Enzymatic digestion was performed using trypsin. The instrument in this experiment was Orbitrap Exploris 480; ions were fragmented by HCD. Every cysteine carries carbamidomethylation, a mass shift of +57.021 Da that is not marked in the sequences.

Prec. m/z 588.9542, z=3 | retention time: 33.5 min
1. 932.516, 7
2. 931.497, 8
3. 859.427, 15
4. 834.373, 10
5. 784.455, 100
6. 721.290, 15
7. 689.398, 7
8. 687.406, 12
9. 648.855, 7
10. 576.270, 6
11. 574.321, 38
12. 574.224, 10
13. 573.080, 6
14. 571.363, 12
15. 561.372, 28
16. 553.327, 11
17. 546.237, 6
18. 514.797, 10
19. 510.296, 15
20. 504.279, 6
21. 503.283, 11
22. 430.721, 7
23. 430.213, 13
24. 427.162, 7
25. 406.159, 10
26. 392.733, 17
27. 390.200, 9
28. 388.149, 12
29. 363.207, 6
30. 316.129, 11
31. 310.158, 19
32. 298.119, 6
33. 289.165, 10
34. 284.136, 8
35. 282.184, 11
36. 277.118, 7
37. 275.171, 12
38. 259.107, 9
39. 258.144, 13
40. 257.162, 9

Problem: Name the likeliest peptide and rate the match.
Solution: EFEWELM(+15.99)PLALDQK
Assignment confidence: 0.99

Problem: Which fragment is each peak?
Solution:
784.455  y7
574.321  y5
392.733  y7^2
510.296  internal-PLALD
721.290  b5
258.144  y2-NH3
275.171  y2
687.406  y6
388.149  b3-H2O
503.283  y4
282.184  internal-PLA
316.129  internal-EW
406.159  b3
834.373  b6
574.224  b4-H2O
257.162  y2-H2O
390.200  y3
259.107  b2-H2O
931.497  y8
277.118  b2
298.119  internal-EW-H2O

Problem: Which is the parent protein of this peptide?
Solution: Aldo/keto reductase (HNV28_03950, A0A7Y4IEB8), residues 193 to 206; it is shared, with other genes numbering 1.

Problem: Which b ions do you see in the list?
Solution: b2, b3, b5 and b6.